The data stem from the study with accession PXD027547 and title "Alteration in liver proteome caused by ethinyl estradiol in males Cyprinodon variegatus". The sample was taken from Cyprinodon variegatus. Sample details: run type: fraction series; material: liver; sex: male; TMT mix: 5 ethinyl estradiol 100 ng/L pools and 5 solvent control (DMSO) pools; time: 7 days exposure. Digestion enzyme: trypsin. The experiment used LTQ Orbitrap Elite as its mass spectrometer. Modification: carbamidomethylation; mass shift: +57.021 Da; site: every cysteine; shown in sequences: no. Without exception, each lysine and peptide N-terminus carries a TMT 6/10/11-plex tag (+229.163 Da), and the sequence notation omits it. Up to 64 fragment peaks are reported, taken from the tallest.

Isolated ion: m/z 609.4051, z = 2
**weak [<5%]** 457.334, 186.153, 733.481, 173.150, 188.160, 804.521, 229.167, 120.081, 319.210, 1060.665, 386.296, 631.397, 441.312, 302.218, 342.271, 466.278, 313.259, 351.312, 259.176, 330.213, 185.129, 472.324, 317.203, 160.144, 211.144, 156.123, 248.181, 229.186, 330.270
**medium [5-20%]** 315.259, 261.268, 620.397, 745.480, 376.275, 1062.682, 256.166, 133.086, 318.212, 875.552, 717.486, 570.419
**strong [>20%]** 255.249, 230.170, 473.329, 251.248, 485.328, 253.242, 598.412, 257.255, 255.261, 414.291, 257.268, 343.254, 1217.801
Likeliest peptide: IAALFPK
Match probability: 99%
PTMs: only the fixed ones | Elemental formula: C54[13C]8H102N10[15N]2O12 | Theoretical neutral mass: 1216.7949 Da | Protein: Alpha-1,4 glucan phosphorylase (A0A3Q2CIL7) | Location: 458-464 | Precursor neutral mass: 1216.796 Da | Residues whose order the peaks leave open: none
Fragment assignments:
Imm-F: 120.081
whole tag: 230.170
internal AAL: 256.166
a1: 315.259
b1: 343.254
y1: 376.275
a2: 386.296
b2: 414.291
a3: 457.334
y2: 473.329
b3: 485.328
a4: 570.419
b4: 598.412
y3: 620.397
a5: 717.486
y4: 733.481
b5: 745.480
y5: 804.521
y6: 875.552
p: 1217.801